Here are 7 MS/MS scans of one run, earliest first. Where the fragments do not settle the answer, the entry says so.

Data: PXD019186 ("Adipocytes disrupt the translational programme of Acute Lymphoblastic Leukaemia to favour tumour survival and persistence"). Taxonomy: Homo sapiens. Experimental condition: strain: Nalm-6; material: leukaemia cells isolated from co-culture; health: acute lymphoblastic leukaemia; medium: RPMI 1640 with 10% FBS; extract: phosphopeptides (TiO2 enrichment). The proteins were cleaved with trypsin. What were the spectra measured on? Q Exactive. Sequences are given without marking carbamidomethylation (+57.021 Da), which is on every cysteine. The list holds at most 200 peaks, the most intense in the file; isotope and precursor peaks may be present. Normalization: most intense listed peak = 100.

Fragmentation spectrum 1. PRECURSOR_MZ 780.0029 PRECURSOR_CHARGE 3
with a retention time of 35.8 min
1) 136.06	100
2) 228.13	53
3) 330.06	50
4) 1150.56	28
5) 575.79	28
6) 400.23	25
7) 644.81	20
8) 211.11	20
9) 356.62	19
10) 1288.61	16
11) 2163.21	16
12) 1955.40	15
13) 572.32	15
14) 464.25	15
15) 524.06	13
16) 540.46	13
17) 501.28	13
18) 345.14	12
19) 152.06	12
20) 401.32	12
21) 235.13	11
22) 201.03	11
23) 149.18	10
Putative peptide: VQQSSESSTSS[Phospho]PSQHEATPGAR, probability 25%; or VQQSS[Phospho]ESSTSSPSQHEATPGAR, probability 5%; or VQQSSES[Phospho]STSSPSQHEATPGAR, probability 5%; or VQQSSESS[Phospho]TSSPSQHEATPGAR, probability 5%
Fragment ions under the best match: 400.23 (y4); 501.28 (y5); 572.32 (y6); 1150.56 (y11); 575.79 (y11++); 228.13 (b2); 211.11 (b2-NH3)

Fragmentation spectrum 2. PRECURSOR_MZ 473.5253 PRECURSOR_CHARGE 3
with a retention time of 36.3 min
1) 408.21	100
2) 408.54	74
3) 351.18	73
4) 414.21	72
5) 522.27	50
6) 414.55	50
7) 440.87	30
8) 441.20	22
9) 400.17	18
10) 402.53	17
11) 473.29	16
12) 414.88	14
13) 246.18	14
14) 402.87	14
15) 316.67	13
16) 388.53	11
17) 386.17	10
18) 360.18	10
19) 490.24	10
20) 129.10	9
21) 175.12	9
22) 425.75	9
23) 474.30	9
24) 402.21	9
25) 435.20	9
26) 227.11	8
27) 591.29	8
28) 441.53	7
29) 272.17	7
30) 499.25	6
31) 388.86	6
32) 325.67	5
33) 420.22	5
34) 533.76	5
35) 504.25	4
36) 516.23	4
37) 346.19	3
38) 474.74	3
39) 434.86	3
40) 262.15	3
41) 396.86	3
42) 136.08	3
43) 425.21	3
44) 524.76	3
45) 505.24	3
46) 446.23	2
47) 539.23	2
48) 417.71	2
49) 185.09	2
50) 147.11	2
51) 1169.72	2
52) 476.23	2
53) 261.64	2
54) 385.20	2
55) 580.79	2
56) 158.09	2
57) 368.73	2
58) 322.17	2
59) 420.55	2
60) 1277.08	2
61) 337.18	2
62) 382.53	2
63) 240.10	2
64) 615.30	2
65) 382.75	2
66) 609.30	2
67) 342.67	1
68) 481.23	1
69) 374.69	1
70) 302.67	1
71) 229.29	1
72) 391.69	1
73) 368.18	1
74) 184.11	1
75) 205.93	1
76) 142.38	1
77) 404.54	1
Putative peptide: S[Phospho]RYSRS[Phospho]PYSR, probability 65%; or SRYS[Phospho]RS[Phospho]PYSR, probability 30%
Fragment ions under the best match: 175.12 (y1); 262.15 (y2); 425.21 (y3); 522.27 (y4); 261.64 (y4++); 158.09 (y1-NH3); 504.25 (y4-H2O); 505.24 (y4-NH3); 591.29 (y5-H3PO4); 417.71 (y7-H3PO4++); 499.25 (y8-H3PO4++); 539.23 (y8-H2O++); 476.23 (b4-H3PO4); 316.67 (b5-H3PO4++); 400.17 (b6-H3PO4++); 440.87 (p-H3PO4+++); 136.08 (Imm-Y); 441.20 (p-H3PO4+++ iso1); 441.53 (p-H3PO4+++ iso2)

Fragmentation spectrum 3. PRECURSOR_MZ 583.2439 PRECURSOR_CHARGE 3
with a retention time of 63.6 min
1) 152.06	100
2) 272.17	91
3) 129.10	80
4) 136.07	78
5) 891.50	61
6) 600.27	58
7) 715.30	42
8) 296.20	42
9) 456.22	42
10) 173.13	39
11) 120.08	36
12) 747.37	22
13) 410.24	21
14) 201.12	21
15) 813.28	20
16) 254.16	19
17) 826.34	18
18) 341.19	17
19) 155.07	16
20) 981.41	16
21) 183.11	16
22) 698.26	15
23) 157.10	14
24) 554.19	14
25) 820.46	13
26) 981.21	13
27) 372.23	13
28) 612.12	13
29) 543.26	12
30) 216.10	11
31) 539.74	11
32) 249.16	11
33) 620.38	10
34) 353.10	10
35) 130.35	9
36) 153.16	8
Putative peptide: VTLYNTDQDGSDS[Phospho]PR, probability 99%
Fragment ions: 272.17 (y2); 554.19 (y4); 698.26 (y6); 813.28 (y7); 201.12 (b2); 254.16 (y2-H2O); 341.19 (y3-H3PO4); 456.22 (y4-H3PO4); 543.26 (y5-H3PO4); 600.27 (y6-H3PO4); 715.30 (y7-H3PO4); 183.11 (b2-H2O); 296.20 (b3-H2O); 173.13 (a2); 216.10 (int NT)

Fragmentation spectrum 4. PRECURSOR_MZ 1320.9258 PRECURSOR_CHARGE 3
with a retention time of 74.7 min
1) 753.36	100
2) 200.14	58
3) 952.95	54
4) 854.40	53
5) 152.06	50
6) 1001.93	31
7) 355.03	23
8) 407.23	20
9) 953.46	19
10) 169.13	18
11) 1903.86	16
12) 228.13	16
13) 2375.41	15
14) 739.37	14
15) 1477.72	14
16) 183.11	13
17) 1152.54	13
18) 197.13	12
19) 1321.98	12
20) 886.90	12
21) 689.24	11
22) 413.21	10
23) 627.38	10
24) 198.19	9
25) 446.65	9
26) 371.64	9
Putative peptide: QVPVMQGTGM[Oxidation]QGASIQGGSQPGGFS[Phospho]PGQNQVTPQDHEK, probability 35%; or QVPVM[Oxidation]QGTGMQGASIQGGSQPGGFS[Phospho]PGQNQVTPQDHEK, probability 25%
Fragment ions under the best match: 413.21 (y3); 753.36 (y6); 854.40 (y7); 1477.72 (y13); 739.37 (y13++); 1001.93 (y18++); 228.13 (b2); 952.95 (y18-H3PO4++); 407.23 (b4-NH3); 200.14 (a2); 169.13 (int VP-CO); 197.13 (int VP); 953.46 (y18-H3PO4++ iso1)

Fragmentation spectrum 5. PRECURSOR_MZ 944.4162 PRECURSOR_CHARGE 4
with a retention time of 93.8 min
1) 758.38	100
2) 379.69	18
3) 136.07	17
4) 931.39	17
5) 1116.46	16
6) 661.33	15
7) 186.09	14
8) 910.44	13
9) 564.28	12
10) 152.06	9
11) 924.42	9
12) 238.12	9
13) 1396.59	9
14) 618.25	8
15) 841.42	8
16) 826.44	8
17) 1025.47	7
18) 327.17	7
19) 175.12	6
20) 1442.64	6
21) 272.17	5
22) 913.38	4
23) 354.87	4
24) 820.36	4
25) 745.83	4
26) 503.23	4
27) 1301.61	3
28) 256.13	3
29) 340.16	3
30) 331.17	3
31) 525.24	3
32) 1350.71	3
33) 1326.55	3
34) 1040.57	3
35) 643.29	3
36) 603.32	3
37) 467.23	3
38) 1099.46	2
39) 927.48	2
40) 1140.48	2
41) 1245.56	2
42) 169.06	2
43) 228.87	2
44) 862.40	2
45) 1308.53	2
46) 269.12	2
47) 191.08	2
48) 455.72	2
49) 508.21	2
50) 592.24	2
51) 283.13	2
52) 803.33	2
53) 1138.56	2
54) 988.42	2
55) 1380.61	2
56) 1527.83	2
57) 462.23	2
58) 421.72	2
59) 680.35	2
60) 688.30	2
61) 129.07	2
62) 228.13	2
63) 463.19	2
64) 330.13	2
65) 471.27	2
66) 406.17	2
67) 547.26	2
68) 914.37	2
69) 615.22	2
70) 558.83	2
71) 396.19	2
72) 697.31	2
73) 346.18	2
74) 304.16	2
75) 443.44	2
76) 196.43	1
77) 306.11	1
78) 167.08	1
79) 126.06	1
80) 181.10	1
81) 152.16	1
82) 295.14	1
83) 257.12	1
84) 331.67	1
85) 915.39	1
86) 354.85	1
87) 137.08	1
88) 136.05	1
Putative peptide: GQPGNAYDGAGQPSAAYLSMSQGAVANANST[Phospho]PPPYER, probability 90%; or GQPGNAYDGAGQPSAAYLSMSQGAVANANS[Phospho]TPPPYER, probability 10%
Fragment ions under the best match: 175.12 (y1); 304.16 (y2); 467.23 (y3); 564.28 (y4); 661.33 (y5); 331.17 (y5++); 758.38 (y6); 379.69 (y6++); 1140.48 (y9); 1396.59 (y12); 186.09 (b2); 340.16 (b4); 525.24 (b6); 688.30 (b7); 803.33 (b8); 931.39 (b10); 988.42 (b11); 1116.46 (b12); 1442.64 (b16); 547.26 (y4-NH3); 841.42 (y7-H3PO4); 1308.53 (y11-NH3); 169.06 (b2-NH3); 508.21 (b6-NH3); 913.38 (b10-H2O); 1099.46 (b12-NH3); 129.07 (int GA); 228.13 (int GAV); 238.12 (int PSA-H2O); 256.13 (int PSA); 269.12 (int PGN); 306.11 (int SMS); 327.17 (int PSAA); 503.23 (int PGNAY); 603.32 (int PSAAYL); 618.25 (int PGNAYD); 136.07 (Imm-Y); 331.67 (y5++ iso1)

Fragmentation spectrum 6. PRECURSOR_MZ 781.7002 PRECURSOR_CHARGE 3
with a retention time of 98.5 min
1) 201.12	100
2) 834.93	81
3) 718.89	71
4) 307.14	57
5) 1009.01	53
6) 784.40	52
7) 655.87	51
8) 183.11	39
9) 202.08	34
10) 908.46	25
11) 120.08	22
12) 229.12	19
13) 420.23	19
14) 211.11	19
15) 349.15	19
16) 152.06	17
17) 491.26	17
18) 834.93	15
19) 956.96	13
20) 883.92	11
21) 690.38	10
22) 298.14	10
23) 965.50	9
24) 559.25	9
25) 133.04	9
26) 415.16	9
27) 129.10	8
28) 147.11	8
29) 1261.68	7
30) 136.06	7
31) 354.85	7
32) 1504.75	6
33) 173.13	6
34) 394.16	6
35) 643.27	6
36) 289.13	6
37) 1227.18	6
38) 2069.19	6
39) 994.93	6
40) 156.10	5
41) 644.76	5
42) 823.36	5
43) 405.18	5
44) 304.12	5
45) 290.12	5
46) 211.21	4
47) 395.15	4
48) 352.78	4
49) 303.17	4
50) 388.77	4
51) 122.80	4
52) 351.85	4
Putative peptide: EVSNFTMGS[Phospho]PLRGPGLEALCK, probability 99%
Fragment ions: 147.11 (y1); 307.14 (y2); 420.23 (y3); 491.26 (y4); 655.87 (y12++); 883.92 (y16++); 229.12 (b2); 129.10 (y1-H2O); 290.12 (y2-NH3); 690.38 (y13-H3PO4++); 718.89 (y14-H3PO4++); 784.40 (y15-H3PO4++); 834.93 (y16-H3PO4++); 908.46 (y17-H3PO4++); 965.50 (y18-H3PO4++); 1009.01 (y19-H3PO4++); 211.11 (b2-H2O); 298.14 (b3-H2O); 559.25 (b5-H2O); 201.12 (a2); 202.08 (int SN); 349.15 (int SNF); 120.08 (Imm-F); 133.04 (Imm-C(cam))

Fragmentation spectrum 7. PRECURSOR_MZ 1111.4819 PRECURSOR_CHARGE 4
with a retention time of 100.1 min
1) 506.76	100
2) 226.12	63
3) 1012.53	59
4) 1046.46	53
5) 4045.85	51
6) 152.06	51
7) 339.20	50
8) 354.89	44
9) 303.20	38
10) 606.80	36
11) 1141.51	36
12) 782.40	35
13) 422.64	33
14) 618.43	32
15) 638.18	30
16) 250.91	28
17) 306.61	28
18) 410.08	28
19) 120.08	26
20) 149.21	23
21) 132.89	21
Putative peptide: LSNPQIEWQNS[Phospho]TIDSEDGEQFDNMTDGVAEPM[Oxidation]HGSLAGVK, probability 20%; or LSNPQIEWQNSTIDS[Phospho]EDGEQFDNMTDGVAEPM[Oxidation]HGSLAGVK, probability 20%; or LSNPQIEWQNST[Phospho]IDSEDGEQFDNMTDGVAEPM[Oxidation]HGSLAGVK, probability 10%
Fragment ions under the best match: 303.20 (y3); 1012.53 (y10); 506.76 (y10++); 606.80 (y12++); 1046.46 (y20++); 782.40 (b7); 226.12 (int PQ); 339.20 (int PQI); 120.08 (Imm-F)